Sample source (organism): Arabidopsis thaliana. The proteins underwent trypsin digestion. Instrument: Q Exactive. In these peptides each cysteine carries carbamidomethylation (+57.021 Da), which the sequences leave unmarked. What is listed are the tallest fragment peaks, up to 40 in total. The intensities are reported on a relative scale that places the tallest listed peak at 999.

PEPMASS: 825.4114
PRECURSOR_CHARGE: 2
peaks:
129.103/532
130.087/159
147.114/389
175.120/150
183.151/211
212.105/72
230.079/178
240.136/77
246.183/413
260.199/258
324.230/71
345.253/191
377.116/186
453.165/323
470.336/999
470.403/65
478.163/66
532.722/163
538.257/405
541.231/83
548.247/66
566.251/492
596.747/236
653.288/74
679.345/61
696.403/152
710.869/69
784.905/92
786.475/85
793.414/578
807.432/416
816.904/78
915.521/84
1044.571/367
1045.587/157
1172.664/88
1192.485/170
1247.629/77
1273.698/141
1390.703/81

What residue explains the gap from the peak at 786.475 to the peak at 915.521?
With a residue mass of 129.043, glutamate (E) matches the gap of 129.046.

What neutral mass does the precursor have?
1648.808 Da, found by subtracting 1.00728 from the m/z and multiplying the difference by 2.

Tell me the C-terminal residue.
K, that is, lysine.

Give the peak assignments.
147.11 -> y1 | 246.18 -> y2 | 345.25 -> y3 | 786.48 -> y7 | 915.52 -> y8 | 1044.57 -> y9 | 1172.66 -> y10 | 1273.70 -> y11 | 710.87 -> y12^2 | 230.08 -> b2 | 377.12 -> b3 | 478.16 -> b4 | 532.72 -> b9^2 | 1192.49 -> b10 | 596.75 -> b10^2 | 653.29 -> b11^2 | 129.10 -> y1-H2O | 130.09 -> y1-NH3 | 793.41 -> p-CH4SO^2 | 816.90 -> p-NH3^2

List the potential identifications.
{"DNM[Oxidation]TKEEAEQLVVK": "very high"}